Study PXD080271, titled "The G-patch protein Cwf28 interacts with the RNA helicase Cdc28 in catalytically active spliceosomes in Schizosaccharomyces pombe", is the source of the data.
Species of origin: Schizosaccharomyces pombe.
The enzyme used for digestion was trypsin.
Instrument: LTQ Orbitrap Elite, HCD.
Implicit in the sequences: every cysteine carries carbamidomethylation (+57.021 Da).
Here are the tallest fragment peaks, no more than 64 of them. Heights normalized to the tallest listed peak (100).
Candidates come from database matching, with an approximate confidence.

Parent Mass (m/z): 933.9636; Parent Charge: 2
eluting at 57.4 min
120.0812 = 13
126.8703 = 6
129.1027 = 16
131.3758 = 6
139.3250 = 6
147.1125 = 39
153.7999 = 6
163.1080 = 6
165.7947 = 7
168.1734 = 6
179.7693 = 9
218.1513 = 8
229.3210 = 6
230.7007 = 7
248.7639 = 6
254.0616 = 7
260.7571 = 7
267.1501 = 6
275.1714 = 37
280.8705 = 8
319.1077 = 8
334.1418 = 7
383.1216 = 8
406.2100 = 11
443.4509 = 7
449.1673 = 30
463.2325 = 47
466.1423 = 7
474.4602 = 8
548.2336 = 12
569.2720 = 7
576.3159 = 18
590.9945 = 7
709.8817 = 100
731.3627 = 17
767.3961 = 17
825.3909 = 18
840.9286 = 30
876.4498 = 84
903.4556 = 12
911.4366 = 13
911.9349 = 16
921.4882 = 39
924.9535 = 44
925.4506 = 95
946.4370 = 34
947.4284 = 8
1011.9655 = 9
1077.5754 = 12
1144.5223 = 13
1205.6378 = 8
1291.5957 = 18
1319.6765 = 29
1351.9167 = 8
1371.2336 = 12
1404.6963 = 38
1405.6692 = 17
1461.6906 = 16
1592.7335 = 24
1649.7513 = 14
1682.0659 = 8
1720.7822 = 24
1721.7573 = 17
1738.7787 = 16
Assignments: y1 (147.1125) | y2 (218.1513) | y3 (275.1714) | y4 (406.2100) | y5 (463.2325) | y6 (576.3159) | y9 (921.4882) | y10 (1077.5754) | y11 (1205.6378) | y12 (1319.6765) | y13(2+) (709.8817) | y14(2+) (767.3961) | y15(2+) (840.9286) | y16(2+) (876.4498) | b3 (334.1418) | b4 (449.1673) | b5 (548.2336) | b8 (946.4370) | b10 (1144.5223) | b11 (1291.5957) | b12 (1404.6963) | b13 (1461.6906) | b13(2+) (731.3627) | b14 (1592.7335) | b15 (1649.7513) | b15(2+) (825.3909) | b16 (1720.7822) | y1-H2O (129.1027) | prec-H2O(2+) (924.9535) | prec-NH3(2+) (925.4506) | immonium F (120.0812)
Top candidate: DAFDVNQRPTFLGMGAK (99%)
Mods: none | Mass error: +1.7 ppm | Explained intensity: 76% | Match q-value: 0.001 | Taxon: Schizosaccharomyces pombe